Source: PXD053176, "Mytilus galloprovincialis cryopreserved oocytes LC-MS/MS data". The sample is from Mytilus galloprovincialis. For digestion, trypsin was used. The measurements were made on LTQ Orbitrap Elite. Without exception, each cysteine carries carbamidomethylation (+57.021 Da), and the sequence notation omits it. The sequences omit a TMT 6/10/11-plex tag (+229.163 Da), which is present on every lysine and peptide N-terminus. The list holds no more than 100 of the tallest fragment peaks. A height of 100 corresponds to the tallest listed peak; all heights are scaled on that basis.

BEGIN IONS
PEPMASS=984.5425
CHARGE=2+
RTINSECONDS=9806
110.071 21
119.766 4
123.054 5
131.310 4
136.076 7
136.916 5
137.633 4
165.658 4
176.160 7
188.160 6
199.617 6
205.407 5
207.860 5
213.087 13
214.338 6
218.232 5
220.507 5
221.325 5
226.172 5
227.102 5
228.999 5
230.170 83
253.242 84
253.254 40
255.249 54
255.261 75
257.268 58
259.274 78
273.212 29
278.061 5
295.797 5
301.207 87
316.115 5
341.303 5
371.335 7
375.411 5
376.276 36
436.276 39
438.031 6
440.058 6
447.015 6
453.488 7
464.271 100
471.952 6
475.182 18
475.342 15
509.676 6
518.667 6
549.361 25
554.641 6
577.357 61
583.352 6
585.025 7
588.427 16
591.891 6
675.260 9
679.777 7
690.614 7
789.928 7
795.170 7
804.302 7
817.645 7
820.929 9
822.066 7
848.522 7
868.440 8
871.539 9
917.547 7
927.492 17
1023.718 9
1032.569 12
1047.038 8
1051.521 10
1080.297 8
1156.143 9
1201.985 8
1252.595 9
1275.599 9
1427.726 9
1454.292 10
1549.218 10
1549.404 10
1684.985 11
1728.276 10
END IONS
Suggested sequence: AYLPDFDAEELVK
Posterior probability: 0.99
Theoretical neutral mass: 1967.0657 Da
Precursor mass error: +2.4 ppm
Observed mass: 1967.070 Da
Order not shown by the fragments: P4-F6, A8-E10
Annotated peaks: 376.276 y1; 475.342 y2; 588.427 y3; 917.547 y6; 1032.569 y7; 301.207 b1; 464.271 b2; 577.357 b3; 1051.521 b7; 273.212 a1; 436.276 a2; 549.361 a3; 316.115 internal DAE; 475.182 internal PDFD; 675.260 internal PDFDAE; 136.076 imm Y; 230.170 intact tag